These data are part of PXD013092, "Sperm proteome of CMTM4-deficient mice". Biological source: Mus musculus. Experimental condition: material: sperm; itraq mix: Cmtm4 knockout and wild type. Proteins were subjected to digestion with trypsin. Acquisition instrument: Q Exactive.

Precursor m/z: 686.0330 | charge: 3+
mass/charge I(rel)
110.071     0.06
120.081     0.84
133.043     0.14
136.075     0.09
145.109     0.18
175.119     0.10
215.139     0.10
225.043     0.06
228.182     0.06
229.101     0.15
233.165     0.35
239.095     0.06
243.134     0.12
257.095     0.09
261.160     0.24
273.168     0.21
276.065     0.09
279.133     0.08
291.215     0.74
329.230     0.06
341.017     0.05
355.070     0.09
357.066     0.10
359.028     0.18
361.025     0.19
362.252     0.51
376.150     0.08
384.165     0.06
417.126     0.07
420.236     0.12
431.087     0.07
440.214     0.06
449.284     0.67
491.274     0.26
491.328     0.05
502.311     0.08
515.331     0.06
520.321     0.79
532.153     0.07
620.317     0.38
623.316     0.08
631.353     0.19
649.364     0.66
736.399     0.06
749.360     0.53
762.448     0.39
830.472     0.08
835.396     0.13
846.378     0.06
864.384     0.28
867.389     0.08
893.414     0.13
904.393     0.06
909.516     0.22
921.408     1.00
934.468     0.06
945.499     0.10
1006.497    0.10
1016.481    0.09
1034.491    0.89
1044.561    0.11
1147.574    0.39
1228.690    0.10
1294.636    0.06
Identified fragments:
- y1 +K(itraq4), 291.215
- y2 +A, 362.252
- y3 +S, 449.284
- y4 +A, 520.321
- y5 +E, 649.364
- y6 +L, 762.448
- y7 +F, 909.516
- b1 +(itraq4)-Q, 273.168
- b2 +F, 420.236
- b3 +A, 491.274
- b4 +E, 620.317
- b5 +E, 749.360
- b6 +N(deam), 864.384
- b7 +G, 921.408
- b8 +L, 1034.491
- b9 +L, 1147.574
- b10 +F, 1294.636
- y4-H2O, 502.311
- y5-H2O, 631.353
- b6-H2O, 846.378
- b8-H2O, 1016.481
- a7, 893.414
- a8, 1006.497
- internal LE-CO, 215.139
- internal LF-CO, 233.165
- internal LE, 243.134
- internal LF, 261.160
- imm F, 120.081
- intact tag, 145.109
Top candidate: (itraq4)-QFAEEN(deam)GLLFLEASAK(itraq4)
Match confidence: 99%
Competing matches: none close
Modifications: an iTRAQ 4-plex tag on the N-terminus, deamidation on N6 and an iTRAQ 4-plex tag on K16 | Elemental formula: C88[13C]6H146N20[15N]2O29 | Intensity explained: 78% | Bonds covered: 15 of 15 | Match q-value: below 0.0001 | Species: Mus musculus